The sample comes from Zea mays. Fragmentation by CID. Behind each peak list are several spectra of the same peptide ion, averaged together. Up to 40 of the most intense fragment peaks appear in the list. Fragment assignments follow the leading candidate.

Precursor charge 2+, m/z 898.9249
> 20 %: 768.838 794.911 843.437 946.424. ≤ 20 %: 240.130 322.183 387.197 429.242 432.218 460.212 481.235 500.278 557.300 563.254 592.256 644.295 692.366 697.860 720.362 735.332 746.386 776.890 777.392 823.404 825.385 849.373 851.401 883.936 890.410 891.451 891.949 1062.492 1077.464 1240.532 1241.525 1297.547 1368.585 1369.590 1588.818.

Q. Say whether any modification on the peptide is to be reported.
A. Negative.

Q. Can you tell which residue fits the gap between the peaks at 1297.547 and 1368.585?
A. The interval measures 71.038 and matches alanine (A), residue mass 71.037.

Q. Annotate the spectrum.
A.
240.130	PAA internal
322.183	y2
429.242	b4
460.212	PAAGY internal
500.278	b5
557.300	b6
563.254	y5-H2O
692.366	a7
720.362	b7
735.332	y7
768.838	y15^2
823.404	a8
825.385	y16^2
849.373	y8
851.401	b8
946.424	y9
1062.492	b10
1077.464	y10
1240.532	y11
1297.547	y12
1368.585	y13
1369.590	y13 isotope

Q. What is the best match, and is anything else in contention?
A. FLPAAGYMPNPGGSDFR (99%)

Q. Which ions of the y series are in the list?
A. y2, y7, y8, y9, y10, y11, y12, y13, y15 and y16.

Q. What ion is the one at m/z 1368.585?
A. m/z 1368.585 = y13; the last 13 residues (AGYMPNPGGSDFR), charge 1+.